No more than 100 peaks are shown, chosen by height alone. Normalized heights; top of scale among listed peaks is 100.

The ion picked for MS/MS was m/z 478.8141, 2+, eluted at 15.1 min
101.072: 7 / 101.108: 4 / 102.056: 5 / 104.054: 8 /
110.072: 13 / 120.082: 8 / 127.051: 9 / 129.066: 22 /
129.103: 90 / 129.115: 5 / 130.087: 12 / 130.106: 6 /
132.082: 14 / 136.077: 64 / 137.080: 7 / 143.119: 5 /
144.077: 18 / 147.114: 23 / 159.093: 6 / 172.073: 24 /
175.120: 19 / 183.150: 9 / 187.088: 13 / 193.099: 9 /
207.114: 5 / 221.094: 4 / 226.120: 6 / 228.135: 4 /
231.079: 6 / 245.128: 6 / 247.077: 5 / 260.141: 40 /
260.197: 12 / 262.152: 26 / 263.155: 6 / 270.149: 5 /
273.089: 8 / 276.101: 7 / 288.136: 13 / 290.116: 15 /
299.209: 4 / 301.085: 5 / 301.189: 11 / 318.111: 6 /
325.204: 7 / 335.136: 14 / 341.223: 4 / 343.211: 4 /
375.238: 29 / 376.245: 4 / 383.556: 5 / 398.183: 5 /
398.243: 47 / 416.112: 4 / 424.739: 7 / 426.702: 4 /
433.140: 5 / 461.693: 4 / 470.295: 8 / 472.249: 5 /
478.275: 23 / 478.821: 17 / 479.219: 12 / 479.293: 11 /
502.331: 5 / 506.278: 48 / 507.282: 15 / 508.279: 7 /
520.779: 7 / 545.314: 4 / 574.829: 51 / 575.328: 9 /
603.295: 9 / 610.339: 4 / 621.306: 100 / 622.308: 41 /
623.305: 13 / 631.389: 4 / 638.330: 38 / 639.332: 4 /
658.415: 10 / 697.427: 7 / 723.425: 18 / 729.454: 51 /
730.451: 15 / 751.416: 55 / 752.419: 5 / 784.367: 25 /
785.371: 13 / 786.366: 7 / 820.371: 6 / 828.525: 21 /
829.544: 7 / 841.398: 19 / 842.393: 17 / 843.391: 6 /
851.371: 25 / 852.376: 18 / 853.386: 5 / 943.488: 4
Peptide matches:
  KVAGVLELK [highly likely]
Mods: none | Formula: C44H81N11O12 | Calculated monoisotopic mass: 955.6066 Da | Mass error: +7.3 ppm | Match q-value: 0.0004 | Source protein: ABC transporter (DEACI_0863, A0A8S0WWD9) | Species: Acididesulfobacillus acetoxydans | Precursor neutral mass: 955.614 Da | Stretches of unproven order: G4-V5, L6-E7
Annotated peaks: 101.108 is a(1) | 102.056 is immonium E | 129.103 is y(1)-H2O | 130.087 is y(1)-NH3 | 130.106 is y(1)-H2O iso1 | 147.114 is y(1) | 260.197 is y(2) | 299.209 is b(3) | 470.295 is prec-NH3²⁺ | 502.331 is y(4) | 658.415 is y(6) | 697.427 is b(7) | 729.454 is y(7) | 730.451 is y(7) iso1 | 828.525 is y(8)
Looks chimeric with: NGYDMISR (2+, m/z 478.22): 172.073 is b(2) | 175.120 is y(1) | 262.152 is y(2) | 335.136 is b(3) | 375.238 is y(3) | 506.278 is y(4) | 621.306 is y(5) | 784.367 is y(6)

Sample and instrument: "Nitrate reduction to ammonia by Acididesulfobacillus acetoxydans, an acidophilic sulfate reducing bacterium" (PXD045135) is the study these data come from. Taxonomy: Acididesulfobacillus acetoxydans. Experimental condition: strain: DSM 29876; material: cells; medium: anoxic basal medium with glycerol and yeast extract; time: mid-exponential phase; treatment: nitrate as electron acceptor (20 mM nitrate). The enzyme used for digestion was trypsin. Spectra from Orbitrap Exploris 480, fragmentation method HCD.